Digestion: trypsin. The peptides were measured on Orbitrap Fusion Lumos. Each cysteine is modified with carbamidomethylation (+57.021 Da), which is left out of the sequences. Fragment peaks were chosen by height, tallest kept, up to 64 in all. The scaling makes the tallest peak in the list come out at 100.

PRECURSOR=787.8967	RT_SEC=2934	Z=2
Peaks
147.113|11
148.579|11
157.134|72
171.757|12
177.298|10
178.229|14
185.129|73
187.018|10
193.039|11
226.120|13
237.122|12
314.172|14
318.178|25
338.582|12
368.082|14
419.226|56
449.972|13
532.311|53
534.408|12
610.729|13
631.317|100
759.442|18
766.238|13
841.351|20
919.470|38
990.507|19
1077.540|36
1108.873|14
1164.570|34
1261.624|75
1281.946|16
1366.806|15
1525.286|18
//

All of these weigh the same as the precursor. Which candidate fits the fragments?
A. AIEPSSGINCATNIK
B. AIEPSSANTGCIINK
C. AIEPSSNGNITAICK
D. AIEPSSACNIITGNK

Answer: D, AIEPSSACNIITGNK.

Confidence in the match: 99%
Annotated peaks:
  147.113 y1
  157.134 a2
  185.129 b2
  314.172 b3
  318.178 y3
  419.226 y4
  532.311 y5
  631.317 y12++
  759.442 y7
  919.470 y8
  990.507 y9
  1077.540 y10
  1164.570 y11
  1261.624 y12